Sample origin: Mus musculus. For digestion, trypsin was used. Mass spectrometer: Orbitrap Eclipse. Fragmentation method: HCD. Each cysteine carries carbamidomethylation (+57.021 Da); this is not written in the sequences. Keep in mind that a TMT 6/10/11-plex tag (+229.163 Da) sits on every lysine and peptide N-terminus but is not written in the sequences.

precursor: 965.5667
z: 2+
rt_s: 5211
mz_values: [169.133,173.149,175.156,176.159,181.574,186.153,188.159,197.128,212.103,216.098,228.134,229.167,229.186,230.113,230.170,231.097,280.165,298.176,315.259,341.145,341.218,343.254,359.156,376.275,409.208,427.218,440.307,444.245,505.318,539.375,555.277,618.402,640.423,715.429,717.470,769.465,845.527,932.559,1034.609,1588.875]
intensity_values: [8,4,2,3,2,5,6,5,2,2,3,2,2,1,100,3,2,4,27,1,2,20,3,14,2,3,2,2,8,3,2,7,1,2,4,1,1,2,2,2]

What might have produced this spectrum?
- IPVTEQTSQVIEK (99%)

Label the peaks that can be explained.
230.170 [whole tag], 280.165 [int. PVT-H2O], 298.176 [int. PVT], 315.259 [a1], 341.145 [int. TEQ-H2O], 341.218 [int. QVI], 343.254 [b1], 359.156 [int. TEQ], 376.275 [y1], 427.218 [int. PVTE], 440.307 [b2], 505.318 [y2], 539.375 [b3], 555.277 [int. PVTEQ], 618.402 [y3], 640.423 [b4], 717.470 [y4], 769.465 [b5], 845.527 [y5], 932.559 [y6]

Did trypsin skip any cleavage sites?
There are none.

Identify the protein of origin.
Endoplasmic reticulum junction formation protein lunapark (Lnpk, Q7TQ95), residues 366 to 378.

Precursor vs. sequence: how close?
Expected m/z 965.5667; deviation 0.0 ppm.